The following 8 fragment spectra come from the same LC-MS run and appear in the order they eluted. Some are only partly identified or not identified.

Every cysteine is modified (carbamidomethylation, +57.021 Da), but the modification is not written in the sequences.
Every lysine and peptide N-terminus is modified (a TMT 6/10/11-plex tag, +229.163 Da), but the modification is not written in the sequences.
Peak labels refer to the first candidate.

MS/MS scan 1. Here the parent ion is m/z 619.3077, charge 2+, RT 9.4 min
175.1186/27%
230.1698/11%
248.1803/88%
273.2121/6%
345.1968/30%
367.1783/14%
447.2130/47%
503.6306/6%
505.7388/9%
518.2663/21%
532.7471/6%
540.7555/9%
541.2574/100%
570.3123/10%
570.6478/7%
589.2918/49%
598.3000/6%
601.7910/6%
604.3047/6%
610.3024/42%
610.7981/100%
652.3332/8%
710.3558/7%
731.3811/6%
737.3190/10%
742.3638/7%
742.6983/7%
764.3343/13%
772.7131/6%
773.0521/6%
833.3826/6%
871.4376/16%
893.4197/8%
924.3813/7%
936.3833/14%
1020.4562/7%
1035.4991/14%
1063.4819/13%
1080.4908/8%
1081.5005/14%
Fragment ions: -
Matches: unidentified

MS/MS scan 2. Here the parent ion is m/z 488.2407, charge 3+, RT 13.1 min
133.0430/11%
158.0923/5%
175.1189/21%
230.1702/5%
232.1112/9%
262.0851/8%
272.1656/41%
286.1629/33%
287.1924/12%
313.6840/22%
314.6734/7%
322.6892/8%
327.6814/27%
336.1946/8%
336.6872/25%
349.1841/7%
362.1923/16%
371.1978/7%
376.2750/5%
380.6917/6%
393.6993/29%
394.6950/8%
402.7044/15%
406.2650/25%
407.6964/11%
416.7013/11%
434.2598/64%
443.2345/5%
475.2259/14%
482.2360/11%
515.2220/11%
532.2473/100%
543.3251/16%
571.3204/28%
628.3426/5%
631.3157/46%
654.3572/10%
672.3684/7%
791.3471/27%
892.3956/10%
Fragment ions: 175.1189 y1+ | 475.2259 y5+ | 532.2473 y6+ | 631.3157 y7+ | 791.3471 y8+ | 892.3956 y9+ | 287.1924 b1+ | 434.2598 b2+ | 571.3204 b3+ | 286.1629 b3++ | 672.3684 b4+ | 336.6872 b4++ | 416.7013 b5++ | 158.0923 y1-NH3+ | 654.3572 b4-H2O+ | 327.6814 b4-H2O++ | 407.6964 b5-H2O++ | 406.2650 a2+ | 543.3251 a3+ | 482.2360 prec-H2O+++ | 262.0851 int. TC | 133.0430 Imm-C(cam) | 230.1702 whole tag
Matches:
#1 GFHTCVGGGGER (99%)

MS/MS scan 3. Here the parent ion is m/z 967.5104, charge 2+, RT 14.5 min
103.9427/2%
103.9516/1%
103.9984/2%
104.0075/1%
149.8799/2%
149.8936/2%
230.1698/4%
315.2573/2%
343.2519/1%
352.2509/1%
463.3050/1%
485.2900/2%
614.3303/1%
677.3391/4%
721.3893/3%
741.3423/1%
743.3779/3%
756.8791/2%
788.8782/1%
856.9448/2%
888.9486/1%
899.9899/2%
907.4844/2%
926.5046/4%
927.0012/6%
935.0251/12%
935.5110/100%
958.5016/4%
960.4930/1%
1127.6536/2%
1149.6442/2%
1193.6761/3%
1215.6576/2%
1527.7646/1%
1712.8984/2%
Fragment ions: 463.3050 y2+ | 721.3893 y4+ | 1193.6761 y6+ | 343.2519 b1+ | 741.3423 b4+ | 1527.7646 y9-CH4SO+ | 677.3391 b4-CH4SO+ | 315.2573 a1+ | 935.5110 prec-CH4SO++ | 958.5016 prec-H2O++ | 230.1698 whole tag
Matches:
#1 IM[Oxidation]NDKDEESK and a sodium ion in place of a proton (+21.982 Da), position not fixed by the fragments (40%)

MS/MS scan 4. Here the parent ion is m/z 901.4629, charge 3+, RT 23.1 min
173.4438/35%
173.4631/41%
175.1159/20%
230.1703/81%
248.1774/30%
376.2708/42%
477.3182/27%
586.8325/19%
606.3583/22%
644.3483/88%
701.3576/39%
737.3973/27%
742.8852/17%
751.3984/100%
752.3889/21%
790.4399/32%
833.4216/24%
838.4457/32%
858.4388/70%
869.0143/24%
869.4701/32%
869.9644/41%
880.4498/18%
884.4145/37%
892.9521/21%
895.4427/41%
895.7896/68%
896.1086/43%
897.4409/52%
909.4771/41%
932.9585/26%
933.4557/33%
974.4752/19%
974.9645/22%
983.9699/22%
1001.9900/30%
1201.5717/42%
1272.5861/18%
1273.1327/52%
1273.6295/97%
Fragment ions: 376.2708 y1+ | 477.3182 y2+ | 606.3583 y3+ | 737.3973 y4+ | 838.4457 y5+ | 909.4771 y6+ | 1201.5717 y8+ | 701.3576 b4+ | 586.8325 b6++ | 644.3483 b7++ | 897.4409 b11++ | 932.9585 b12++ | 974.4752 b13-H2O++ | 974.9645 b13-NH3++ | 895.4427 prec-H2O+++ | 933.4557 b12++ isotope
Matches:
#1 N[Deamidated]QLDKNDVDYEATMETK (80%)
#2 NQ[Deamidated]LDKNDVDYEATMETK (10%)
#3 NQLDKN[Deamidated]DVDYEATMETK (5%)

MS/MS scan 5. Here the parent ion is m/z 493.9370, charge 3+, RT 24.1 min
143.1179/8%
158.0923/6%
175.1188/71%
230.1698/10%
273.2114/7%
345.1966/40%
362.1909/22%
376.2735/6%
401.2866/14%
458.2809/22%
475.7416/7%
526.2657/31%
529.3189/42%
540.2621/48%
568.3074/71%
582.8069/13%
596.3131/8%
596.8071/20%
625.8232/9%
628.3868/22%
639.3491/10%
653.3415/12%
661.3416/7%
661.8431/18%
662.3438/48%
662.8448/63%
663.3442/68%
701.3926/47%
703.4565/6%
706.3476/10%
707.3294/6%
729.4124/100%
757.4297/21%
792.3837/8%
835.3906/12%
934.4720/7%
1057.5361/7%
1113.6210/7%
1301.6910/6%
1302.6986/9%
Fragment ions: 175.1188 y1+ | 401.2866 y3+ | 362.1909 y6++ | 568.3074 y10++ | 345.1966 b1+ | 458.2809 b2+ | 529.3189 b3+ | 628.3868 b4+ | 757.4297 b5+ | 158.0923 y1-NH3+ | 706.3476 y6-NH3+ | 835.3906 y7-NH3+ | 230.1698 whole tag
Matches:
#1 DLAVEGNEIIR and a sodium ion in place of a proton (+21.982 Da), position not fixed by the fragments (90%)

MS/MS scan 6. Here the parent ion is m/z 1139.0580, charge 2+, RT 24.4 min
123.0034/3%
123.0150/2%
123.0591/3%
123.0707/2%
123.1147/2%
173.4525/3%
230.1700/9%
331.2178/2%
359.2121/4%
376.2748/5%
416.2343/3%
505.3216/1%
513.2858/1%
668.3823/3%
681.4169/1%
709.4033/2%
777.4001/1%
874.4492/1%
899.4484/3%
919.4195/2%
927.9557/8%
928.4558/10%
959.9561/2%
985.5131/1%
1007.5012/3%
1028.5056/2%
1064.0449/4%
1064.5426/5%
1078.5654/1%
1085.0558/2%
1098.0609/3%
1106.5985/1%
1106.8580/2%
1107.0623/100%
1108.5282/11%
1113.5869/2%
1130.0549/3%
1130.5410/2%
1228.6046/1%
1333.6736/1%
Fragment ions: 376.2748 y1+ | 505.3216 y2+ | 668.3823 y3+ | 959.9561 y14++ | 359.2121 b1+ | 416.2343 b2+ | 513.2858 b3+ | 709.4033 b5+ | 1007.5012 b7+ | 1078.5654 y7-CH4SO+ | 927.9557 y14-CH4SO++ | 331.2178 a1+ | 681.4169 a5+ | 1107.0623 prec-CH4SO++ | 1130.0549 prec-H2O++ | 1130.5410 prec-NH3++ | 230.1700 whole tag | 928.4558 y14-CH4SO++ isotope
Matches:
#1 EGPPVFEQPEM[Oxidation]TYEK, carrying a sodium ion in place of a proton (+21.982 Da) at an undetermined site (75%)

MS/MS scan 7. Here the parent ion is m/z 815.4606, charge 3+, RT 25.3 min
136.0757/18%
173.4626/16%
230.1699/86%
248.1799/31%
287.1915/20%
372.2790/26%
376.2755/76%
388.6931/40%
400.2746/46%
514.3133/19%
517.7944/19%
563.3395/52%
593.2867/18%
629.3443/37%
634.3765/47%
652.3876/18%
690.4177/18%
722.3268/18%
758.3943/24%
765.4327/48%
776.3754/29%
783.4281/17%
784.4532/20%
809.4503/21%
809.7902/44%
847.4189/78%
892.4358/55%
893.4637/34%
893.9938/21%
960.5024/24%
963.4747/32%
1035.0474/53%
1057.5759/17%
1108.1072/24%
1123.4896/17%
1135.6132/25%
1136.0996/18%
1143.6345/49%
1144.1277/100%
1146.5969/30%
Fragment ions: -
Matches: none found

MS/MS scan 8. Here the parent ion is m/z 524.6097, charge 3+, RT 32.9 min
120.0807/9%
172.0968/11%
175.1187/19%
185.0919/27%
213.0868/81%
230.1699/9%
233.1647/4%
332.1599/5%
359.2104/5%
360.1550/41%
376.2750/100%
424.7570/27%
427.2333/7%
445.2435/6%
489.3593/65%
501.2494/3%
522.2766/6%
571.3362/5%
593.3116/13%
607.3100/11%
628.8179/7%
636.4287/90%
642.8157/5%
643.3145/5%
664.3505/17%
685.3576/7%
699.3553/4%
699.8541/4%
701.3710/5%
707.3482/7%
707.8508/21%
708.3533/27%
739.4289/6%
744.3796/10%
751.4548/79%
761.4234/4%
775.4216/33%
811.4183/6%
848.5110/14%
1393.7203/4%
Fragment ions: -
Matches: no reliable match

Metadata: The analysed material came from Arabidopsis thaliana. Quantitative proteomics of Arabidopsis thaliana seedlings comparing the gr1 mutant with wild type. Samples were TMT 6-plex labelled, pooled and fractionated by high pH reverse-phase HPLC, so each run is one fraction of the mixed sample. Experimental condition: material: seedling. Proteins were cut into peptides with trypsin. The mass spectrometer used was Q Exactive, with HCD as the fragmentation method.